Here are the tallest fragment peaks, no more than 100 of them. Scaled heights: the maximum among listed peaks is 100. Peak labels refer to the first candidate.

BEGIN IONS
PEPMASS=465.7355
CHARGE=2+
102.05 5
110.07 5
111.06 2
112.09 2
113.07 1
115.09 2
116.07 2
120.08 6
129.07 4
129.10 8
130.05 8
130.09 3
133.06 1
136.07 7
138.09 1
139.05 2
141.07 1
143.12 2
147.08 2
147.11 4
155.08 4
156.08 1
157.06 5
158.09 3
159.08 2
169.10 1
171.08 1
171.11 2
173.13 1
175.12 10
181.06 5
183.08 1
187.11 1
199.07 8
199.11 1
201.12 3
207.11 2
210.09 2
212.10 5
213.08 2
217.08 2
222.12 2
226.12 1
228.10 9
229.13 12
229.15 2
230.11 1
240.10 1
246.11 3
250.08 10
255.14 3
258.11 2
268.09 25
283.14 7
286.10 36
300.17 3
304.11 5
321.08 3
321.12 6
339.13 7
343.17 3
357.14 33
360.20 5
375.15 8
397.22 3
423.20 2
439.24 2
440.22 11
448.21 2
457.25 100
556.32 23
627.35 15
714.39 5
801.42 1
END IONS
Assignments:
175.12 y1 +R
360.20 y4 +GGA
457.25 y5 +P
229.13 y5(2+)
556.32 y6 +V
627.35 y7 +A
714.39 y8 +S
801.42 y9 +S
130.05 b1 +[+42.0106]-S
217.08 b2 +S
304.11 b3 +S
375.15 b4 +A
158.09 y1-NH3
343.17 y4-NH3
440.22 y5-NH3
199.07 b2-H2O
286.10 b3-H2O
357.14 b4-H2O
102.05 a1
129.07 internal-GA
141.07 internal-SA-H2O
143.12 internal-AV-CO
155.08 internal-PG
159.08 internal-SA
171.11 internal-AV
212.10 internal-PGG
228.10 internal-SSA-H2O
246.11 internal-SSA
283.14 internal-PGGA
112.09 R-NH3 immonium
Peptide matches: {"[+42.0106]-SSSAVPGGAR": "secure, 99%"}
Modifications: acetylation on the N-terminus
Chemical formula: C37H63N13O15
Precursor error: -0.2 ppm
Share of listed intensity explained: 69%
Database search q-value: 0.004
From protein: Protein transport protein Sec61 subunit beta (DASC09_053300, A0AAV5QSV8)
Position in protein: 2-11
Stretches of unproven order: G7-A9

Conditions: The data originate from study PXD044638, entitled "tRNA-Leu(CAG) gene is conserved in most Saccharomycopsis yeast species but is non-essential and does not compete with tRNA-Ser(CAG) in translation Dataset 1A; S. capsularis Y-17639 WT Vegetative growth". The biological source of the sample is Saccharomycopsis capsularis. Recorded for this sample: strain: NRRL Y-17639; genotype: wild type; material: cells; medium: YPD agar; time: vegetative growth, 3 days. Enzyme: trypsin. Acquisition was done on Q Exactive. These are deconvoluted peaks, so an ion of higher charge, the precursor included, can appear at its 1+ m/z.